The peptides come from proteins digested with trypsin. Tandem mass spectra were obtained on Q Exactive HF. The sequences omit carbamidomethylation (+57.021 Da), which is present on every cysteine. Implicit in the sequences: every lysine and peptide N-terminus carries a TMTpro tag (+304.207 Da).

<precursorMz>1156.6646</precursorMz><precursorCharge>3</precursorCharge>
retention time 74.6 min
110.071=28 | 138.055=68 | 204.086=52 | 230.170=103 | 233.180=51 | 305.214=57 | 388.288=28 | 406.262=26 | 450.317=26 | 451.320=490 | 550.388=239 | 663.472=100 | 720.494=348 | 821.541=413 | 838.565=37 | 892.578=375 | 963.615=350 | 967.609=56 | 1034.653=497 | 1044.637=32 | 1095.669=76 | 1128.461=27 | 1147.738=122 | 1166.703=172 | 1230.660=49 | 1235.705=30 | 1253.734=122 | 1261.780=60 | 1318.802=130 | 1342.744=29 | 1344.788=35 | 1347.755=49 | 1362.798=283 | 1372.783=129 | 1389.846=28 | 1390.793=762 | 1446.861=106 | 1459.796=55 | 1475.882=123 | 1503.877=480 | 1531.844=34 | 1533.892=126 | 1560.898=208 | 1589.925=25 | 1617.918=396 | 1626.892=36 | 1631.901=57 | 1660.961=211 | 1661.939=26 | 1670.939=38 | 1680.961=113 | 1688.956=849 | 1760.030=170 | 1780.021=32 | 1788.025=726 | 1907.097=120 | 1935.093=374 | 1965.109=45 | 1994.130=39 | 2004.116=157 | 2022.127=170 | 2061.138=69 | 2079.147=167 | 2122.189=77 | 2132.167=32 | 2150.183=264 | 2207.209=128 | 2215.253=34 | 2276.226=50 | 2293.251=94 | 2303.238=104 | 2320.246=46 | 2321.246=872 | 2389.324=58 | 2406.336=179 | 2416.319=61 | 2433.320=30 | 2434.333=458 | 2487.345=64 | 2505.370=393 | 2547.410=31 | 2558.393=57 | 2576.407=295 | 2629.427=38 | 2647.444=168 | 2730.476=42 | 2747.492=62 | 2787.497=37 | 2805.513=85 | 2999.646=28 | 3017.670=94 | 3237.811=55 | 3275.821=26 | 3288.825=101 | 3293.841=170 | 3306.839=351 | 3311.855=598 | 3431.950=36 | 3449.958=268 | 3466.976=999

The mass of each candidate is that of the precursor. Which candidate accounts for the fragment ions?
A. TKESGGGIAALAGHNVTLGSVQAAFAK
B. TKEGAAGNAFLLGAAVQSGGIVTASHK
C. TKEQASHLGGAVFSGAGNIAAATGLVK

C = TKEQASHLGGAVFSGAGNIAAATGLVK. Counting the matched b and y ions gives 6 for A, 8 for B and 43 for C.

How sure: 99%
Fragment ions:
| m/z | ion |
|---|---|
| 110.071 | immonium H |
| 305.214 | intact tag |
| 406.262 | b1 |
| 451.320 | y1 |
| 550.388 | y2 |
| 663.472 | y3 |
| 720.494 | y4 |
| 821.541 | y5 |
| 838.565 | b2 |
| 892.578 | y6 |
| 963.615 | y7 |
| 967.609 | b3 |
| 1034.653 | y8 |
| 1095.669 | b4 |
| 1147.738 | y9 |
| 1166.703 | b5 |
| 1253.734 | b6 |
| 1261.780 | y10 |
| 1318.802 | y11 |
| 1362.798 | a7 |
| 1372.783 | b7-18 |
| 1389.846 | y12 |
| 1390.793 | b7 |
| 1446.861 | y13 |
| 1459.796 | b25^2 |
| 1475.882 | a8 |
| 1503.877 | b8 |
| 1533.892 | y14 |
| 1560.898 | b9 |
| 1589.925 | a10 |
| 1617.918 | b10 |
| 1660.961 | a11 |
| 1670.939 | b11-18 |
| 1680.961 | y15 |
| 1688.956 | b11 |
| 1760.030 | a12 |
| 1780.021 | y16 |
| 1788.025 | b12 |
| 1907.097 | a13 |
| 1935.093 | b13 |
| 1965.109 | y19 |
| 1994.130 | a14 |
| 2004.116 | b14-18 |
| 2022.127 | b14 |
| 2061.138 | b15-18 |
| 2079.147 | b15 |
| 2122.189 | a16 |
| 2132.167 | b16-18 |
| 2150.183 | b16 |
| 2207.209 | b17 |
| 2215.253 | y21 |
| 2293.251 | a18 |
| 2303.238 | b18-18 |
| 2321.246 | b18 |
| 2406.336 | a19 |
| 2416.319 | b19-18 |
| 2434.333 | b19 |
| 2487.345 | b20-18 |
| 2505.370 | b20 |
| 2558.393 | b21-18 |
| 2576.407 | b21 |
| 2629.427 | b22-18 |
| 2647.444 | b22 |
| 2730.476 | b23-18 |
| 2787.497 | b24-18 |
| 2805.513 | b24 |
| 2999.646 | b26-18 |
| 3017.670 | b26 |